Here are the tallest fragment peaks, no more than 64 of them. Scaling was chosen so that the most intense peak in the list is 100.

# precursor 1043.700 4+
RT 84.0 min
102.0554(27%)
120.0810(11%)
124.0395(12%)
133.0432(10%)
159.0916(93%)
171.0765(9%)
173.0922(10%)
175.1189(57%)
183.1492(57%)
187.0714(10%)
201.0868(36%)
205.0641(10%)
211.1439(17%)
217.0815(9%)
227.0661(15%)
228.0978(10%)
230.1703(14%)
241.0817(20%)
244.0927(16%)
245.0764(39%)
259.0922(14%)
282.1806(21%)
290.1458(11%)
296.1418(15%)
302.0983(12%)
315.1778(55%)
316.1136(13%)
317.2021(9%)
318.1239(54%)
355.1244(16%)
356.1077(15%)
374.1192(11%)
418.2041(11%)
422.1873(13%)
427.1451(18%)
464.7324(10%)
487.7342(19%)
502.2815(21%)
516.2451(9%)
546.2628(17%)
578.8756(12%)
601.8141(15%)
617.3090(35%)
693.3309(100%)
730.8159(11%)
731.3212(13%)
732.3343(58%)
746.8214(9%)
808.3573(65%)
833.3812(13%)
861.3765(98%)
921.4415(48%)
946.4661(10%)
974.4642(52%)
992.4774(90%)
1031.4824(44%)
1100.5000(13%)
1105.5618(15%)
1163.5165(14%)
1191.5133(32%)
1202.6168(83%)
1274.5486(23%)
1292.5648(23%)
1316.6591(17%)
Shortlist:
* (+229.16)-SGQDDELGC(+57.02)TWGM(+15.99)GEDAVEDEAEENPIALDFQQDR: very high, 99%
Modified residues: a TMT 6/10/11-plex tag on the N-terminus, carbamidomethylation on C9 and oxidation on M13
Monoisotopic mass: 4170.7745 Da
Cleavages seen: 20 of 34
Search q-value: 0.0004
Measured neutral mass: 4170.771 Da
Fragment annotation: y1 = 175.1189, y2 = 290.1458, y3 = 418.2041, y4 = 546.2628, y5 = 693.3309, y6 = 808.3573, y7 = 921.4415, y8 = 992.4774, y9 = 1105.5618, y10 = 1202.6168, y10^2 = 601.8141, y11 = 1316.6591, b1 = 317.2021, b3 = 502.2815, b4 = 617.3090, b5 = 732.3343, b6 = 861.3765, b7 = 974.4642, b8 = 1031.4824, b9 = 1191.5133, b10 = 1292.5648, y8-18^2 = 487.7342, b10-18 = 1274.5486, a6 = 833.3812, a7 = 946.4661, a9 = 1163.5165, int EA-28 = 173.0922, int PI-28 = 183.1492, int GE = 187.0714, int EA = 201.0868, int GM(+15.99) = 205.0641, int PI = 211.1439, int DE-28 = 217.0815, int DE-18 = 227.0661, int EE-18 = 241.0817, int QD = 244.0927, int DE = 245.0764, int EE = 259.0922, int PIA = 282.1806, int GED = 302.0983, int EDA = 316.1136, int EDE-18 = 356.1077, int EDE = 374.1192, E immonium = 102.0554, F immonium = 120.0810, C(cam) immonium = 133.0432, W immonium = 159.0916, intact tag = 230.1703

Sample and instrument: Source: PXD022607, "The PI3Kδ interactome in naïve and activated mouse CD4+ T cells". The sample was sourced from Mus musculus. Experimental condition: material: CD4+ T cell blasts; extract: streptavidin affinity purification; mixed: p110δ-AviTag vs control pull-down, unstimulated vs TCR-stimulated. The digestion used trypsin. Recorded with HCD fragmentation (instrument: Q Exactive Plus).